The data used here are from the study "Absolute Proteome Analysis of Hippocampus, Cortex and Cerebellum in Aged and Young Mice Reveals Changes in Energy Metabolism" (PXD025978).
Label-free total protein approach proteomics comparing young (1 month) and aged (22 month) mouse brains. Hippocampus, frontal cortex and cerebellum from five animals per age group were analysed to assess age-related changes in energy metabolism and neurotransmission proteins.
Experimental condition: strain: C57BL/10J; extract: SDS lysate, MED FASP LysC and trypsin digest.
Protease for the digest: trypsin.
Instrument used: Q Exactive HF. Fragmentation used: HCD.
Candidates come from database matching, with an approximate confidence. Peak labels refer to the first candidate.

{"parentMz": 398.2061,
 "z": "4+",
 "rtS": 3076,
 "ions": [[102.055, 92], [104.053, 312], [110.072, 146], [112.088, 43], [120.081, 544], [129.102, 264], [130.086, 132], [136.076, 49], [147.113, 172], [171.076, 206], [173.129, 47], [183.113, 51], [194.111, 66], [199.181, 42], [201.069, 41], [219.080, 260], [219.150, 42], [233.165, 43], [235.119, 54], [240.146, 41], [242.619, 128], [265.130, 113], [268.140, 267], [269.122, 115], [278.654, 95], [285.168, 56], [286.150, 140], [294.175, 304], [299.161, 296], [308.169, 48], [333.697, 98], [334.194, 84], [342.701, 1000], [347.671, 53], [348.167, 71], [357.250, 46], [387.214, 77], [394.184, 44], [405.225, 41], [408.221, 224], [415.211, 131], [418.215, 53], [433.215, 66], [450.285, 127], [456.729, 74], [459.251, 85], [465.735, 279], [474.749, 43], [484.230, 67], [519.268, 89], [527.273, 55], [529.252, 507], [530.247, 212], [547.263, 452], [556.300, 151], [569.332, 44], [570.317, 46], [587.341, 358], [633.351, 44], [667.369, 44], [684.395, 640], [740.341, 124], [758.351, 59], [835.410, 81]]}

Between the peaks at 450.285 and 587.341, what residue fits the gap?
The match is histidine (H): gap 137.056, residue mass 137.059.

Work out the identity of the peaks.
147.11 y1 | 450.29 y3 | 587.34 y4 | 294.18 y4^2 | 684.40 y5 | 342.70 y5^2 | 408.22 y6^2 | 465.74 y7^2 | 286.15 b2 | 547.26 b4 | 129.10 y1-H2O | 130.09 y1-NH3 | 569.33 y4-H2O | 570.32 y4-NH3 | 667.37 y5-NH3 | 456.73 y7-H2O^2 | 268.14 b2-H2O | 269.12 b2-NH3 | 415.21 b3-H2O | 529.25 b4-H2O | 265.13 b4-H2O^2 | 758.35 b6-NH3 | 102.06 a1 | 405.23 a3 | 519.27 a4 | 235.12 int. PH | 104.05 imm M | 110.07 imm H | 112.09 imm R-NH3 | 120.08 imm F

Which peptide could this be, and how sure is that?
ERFNIDMPHRFK
Estimated confidence: 99%
Not ruled out: none